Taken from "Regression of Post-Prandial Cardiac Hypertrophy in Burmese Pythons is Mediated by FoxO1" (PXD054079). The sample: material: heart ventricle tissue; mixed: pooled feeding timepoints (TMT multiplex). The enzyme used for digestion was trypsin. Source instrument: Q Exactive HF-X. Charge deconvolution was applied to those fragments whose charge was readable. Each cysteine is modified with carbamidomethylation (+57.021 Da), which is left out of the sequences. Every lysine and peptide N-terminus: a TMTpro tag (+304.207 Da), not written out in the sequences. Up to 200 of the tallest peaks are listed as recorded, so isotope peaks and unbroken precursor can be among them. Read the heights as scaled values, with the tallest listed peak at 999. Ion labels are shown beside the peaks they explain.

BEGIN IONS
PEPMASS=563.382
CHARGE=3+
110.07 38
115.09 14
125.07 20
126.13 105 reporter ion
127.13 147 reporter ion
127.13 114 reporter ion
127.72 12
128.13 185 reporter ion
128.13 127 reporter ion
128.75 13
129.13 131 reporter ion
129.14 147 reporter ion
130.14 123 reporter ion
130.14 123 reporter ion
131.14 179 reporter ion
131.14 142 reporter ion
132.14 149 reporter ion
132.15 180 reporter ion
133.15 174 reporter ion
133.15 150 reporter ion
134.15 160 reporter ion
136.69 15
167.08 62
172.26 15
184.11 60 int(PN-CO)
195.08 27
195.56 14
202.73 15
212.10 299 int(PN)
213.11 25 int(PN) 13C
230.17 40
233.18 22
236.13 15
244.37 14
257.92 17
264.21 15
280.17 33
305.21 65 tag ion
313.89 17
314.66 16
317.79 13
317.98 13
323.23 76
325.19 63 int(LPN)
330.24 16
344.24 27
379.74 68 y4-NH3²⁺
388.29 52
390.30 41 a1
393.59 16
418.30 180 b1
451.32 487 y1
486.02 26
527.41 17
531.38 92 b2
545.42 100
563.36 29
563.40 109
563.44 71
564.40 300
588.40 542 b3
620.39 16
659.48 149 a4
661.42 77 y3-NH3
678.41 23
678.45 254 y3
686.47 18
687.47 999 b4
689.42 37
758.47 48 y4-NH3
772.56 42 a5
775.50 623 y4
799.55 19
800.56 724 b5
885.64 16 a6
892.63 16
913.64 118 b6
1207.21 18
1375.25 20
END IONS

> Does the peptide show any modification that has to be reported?
No.

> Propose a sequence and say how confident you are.
LLGVLLPNLK (very strong)